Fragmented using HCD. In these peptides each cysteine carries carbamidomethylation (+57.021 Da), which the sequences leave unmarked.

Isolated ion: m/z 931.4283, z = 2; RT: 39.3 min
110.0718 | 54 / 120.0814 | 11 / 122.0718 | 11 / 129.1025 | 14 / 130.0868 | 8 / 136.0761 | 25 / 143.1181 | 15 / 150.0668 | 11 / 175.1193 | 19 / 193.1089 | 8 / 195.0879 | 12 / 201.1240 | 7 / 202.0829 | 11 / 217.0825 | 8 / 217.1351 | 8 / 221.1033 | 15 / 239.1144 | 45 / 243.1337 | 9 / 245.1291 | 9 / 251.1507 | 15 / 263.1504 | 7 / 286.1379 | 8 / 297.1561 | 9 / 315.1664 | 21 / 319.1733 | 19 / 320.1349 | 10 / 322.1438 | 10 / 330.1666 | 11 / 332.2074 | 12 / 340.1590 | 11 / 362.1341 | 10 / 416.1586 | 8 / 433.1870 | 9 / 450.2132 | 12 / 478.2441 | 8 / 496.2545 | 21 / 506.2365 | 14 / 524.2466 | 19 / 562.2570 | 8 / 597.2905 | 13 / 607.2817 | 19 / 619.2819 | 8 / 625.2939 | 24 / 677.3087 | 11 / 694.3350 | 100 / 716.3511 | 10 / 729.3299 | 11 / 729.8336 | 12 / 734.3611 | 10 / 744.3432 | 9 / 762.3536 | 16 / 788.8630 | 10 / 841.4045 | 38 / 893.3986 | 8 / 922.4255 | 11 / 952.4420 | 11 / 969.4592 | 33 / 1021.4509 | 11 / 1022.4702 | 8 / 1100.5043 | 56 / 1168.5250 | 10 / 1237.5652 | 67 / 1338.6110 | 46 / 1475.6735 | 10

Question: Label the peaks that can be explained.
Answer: 175.1193 y1 +R | 319.1733 y3 +GS | 450.2132 y4 +M | 694.3350 y6 +PF | 841.4045 y7 +F | 969.4592 y8 +Q | 1100.5043 y9 +M | 1237.5652 y10 +H | 619.2819 y10²⁺ | 1338.6110 y11 +T | 1475.6735 y12 +H | 788.8630 y13²⁺ +T | 286.1379 b3 +GID | 524.2466 b5 +TH | 625.2939 b6 +T | 762.3536 b7 +H | 893.3986 b8 +M | 1021.4509 b9 +Q | 1168.5250 b10 +F | 433.1870 y4-NH3 | 677.3087 y6-NH3 | 952.4420 y8-NH3 | 729.3299 y12-H2O²⁺ | 729.8336 y12-NH3²⁺ | 506.2365 b5-H2O | 607.2817 b6-H2O | 744.3432 b7-H2O | 143.1181 a2 | 496.2545 a5 | 734.3611 a7 | 922.4255 precursor-H2O²⁺ | 217.0825 int DT | 217.1351 int FP-CO | 221.1033 int TH-H2O | 239.1144 int TH | 245.1291 int FP | 330.1666 int IDT | 110.0718 imm H | 120.0814 imm F

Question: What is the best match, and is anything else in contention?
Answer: GIDTHTHMQFPFMGSR
Confidence: high, 99%

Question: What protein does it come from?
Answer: Dihydropyrimidinase (DPYS, Q14117), residues 63 to 78.

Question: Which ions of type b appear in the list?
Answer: b3, b5, b6, b7, b8, b9 and b10.

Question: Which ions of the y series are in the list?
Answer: y1, y3, y4, y6, y7, y8, y9, y10, y11, y12 and y13.

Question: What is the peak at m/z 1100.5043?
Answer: What appears at m/z 1100.5043 is y9, namely the last 9 residues (MQFPFMGSR), charge 1+.